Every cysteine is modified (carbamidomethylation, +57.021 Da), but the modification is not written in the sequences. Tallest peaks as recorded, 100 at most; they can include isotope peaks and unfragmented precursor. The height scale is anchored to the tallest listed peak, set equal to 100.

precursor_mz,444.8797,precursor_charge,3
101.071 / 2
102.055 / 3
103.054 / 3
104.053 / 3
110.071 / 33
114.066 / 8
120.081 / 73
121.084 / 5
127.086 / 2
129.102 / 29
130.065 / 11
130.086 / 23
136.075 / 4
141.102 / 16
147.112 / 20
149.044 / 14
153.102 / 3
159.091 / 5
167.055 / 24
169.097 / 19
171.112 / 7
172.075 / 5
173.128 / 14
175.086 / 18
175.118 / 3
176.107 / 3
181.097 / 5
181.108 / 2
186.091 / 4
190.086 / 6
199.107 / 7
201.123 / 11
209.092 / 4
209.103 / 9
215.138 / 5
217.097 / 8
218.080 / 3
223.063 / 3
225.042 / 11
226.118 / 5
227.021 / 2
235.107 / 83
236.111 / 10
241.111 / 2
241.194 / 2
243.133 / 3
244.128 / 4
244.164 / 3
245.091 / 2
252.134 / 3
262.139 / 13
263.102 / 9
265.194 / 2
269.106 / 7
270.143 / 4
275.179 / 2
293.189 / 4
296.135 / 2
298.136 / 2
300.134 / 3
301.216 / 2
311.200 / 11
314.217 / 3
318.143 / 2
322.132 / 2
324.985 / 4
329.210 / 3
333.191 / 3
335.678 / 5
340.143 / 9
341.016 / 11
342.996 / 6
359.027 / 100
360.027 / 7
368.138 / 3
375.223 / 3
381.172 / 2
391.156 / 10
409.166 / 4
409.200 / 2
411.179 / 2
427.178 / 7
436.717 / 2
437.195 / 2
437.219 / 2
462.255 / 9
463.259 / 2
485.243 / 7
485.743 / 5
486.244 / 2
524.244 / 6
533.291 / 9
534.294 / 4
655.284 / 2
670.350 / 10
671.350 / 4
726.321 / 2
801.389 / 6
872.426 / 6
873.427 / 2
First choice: DFTPAMHASLDK, probability 99%
Elemental formula: C58H89N15O19S
Error: -0.5 ppm
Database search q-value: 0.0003
Precursor neutral mass: 1331.617 Da
Residues the ladder does not order: D1-F2
Fragment annotation: 104.053 = immonium M, 110.071 = immonium H, 120.081 = immonium F, 121.084 = immonium F iso1, 129.102 = y1-18, 130.086 = y1-17, 147.112 = y1, 235.107 = a2, 236.111 = a2 iso1, 244.128 = y2-18, 245.091 = b2-18, 252.134 = internal TPA-18, 262.139 = y2, 263.102 = b2, 270.143 = internal TPA, 296.135 = internal HAS, 300.134 = internal PAM, 335.678 = y6^2, 340.143 = internal AMH, 375.223 = y3, 411.179 = internal AMHA, 427.178 = internal MHAS, 436.717 = y8^2, 437.195 = internal PAMH, 437.219 = y8^2 iso1, 462.255 = y4, 463.259 = y4 iso1, 485.243 = y9^2, 485.743 = y9^2 iso1, 486.244 = y9^2 iso2, 533.291 = y5, 534.294 = y5 iso1, 670.350 = y6, 671.350 = y6 iso1, 801.389 = y7, 872.426 = y8, 873.427 = y8 iso1

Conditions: The sample was taken from Rattus norvegicus. Sample details: method: nanoLC-MS/MS, data-dependent acquisition, label-free. The protease used was trypsin.